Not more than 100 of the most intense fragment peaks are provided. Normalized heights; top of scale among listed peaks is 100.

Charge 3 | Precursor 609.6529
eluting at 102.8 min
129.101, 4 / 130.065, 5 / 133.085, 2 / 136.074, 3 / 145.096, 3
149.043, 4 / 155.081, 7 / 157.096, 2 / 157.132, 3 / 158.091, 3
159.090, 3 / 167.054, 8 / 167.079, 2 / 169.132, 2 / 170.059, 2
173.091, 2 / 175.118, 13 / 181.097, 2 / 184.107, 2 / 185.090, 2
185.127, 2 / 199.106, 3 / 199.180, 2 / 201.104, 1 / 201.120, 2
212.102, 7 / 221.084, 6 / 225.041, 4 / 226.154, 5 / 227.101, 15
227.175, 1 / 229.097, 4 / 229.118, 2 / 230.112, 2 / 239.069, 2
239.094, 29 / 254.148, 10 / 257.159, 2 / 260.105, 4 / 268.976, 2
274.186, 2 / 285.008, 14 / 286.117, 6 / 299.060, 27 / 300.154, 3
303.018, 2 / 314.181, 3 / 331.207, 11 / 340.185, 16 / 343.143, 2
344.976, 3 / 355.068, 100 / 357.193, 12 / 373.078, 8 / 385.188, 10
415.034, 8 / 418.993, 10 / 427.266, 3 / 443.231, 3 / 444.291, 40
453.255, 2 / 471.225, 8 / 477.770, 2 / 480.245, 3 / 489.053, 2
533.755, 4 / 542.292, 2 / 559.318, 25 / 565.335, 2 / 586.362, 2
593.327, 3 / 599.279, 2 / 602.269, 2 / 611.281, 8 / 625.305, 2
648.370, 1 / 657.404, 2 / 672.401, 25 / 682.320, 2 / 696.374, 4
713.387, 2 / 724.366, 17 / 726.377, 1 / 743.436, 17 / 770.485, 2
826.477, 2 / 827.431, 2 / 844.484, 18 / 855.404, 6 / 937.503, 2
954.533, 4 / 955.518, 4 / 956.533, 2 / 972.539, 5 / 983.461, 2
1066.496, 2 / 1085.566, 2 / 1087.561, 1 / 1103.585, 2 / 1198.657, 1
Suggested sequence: MPGVPELMQTALDLGVR 99%
PTMs: none
Chemical formula: C79H135N21O24S2
Monoisotopic mass: 1825.9430 Da
Identified fragments: y1-NH3 at 158.091, y1 at 175.118, a2 at 201.104, b2 at 229.097, int(PGV) at 254.148, y2-NH3 at 257.159, y2 at 274.186, b3 at 286.117, int(ALD) at 300.154, y3-NH3 at 314.181, y3 at 331.207, int(PEL) at 340.185, a4 at 357.193, b4 at 385.188, y4-NH3 at 427.266, y4 at 444.291, int(PELM) at 471.225, y9-H2O 2+ at 477.770, int(PGVPE) at 480.245, y5-NH3 at 542.292, y5 at 559.318, int(PGVPEL) at 593.327, int(PELMQ) at 599.279, b6 at 611.281, y6 at 672.401, a7 at 696.374, b7 at 724.366, y7 at 743.436, y8-H2O at 826.477, y8 at 844.484, b8 at 855.404, y9-H2O at 954.533, y9-NH3 at 955.518, y9 at 972.539, b9 at 983.461, b10-H2O at 1066.496, y10-H2O at 1085.566, y10 at 1103.585, y11-H2O at 1198.657

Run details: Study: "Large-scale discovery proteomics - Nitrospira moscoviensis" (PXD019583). This one is from Nitrospira moscoviensis. Recorded for this sample: run type: fraction series; strain: M-1; genome: NZ_CP011801.1; material: cells; medium: NOB mineral salts medium with nitrite; setting: membrane bioreactor, steady state; extract: soluble protein fraction, high pH reversed-phase fractionated; fraction: high pH fraction 8. Proteins were cut into peptides with trypsin. The peptides were measured on Q Exactive.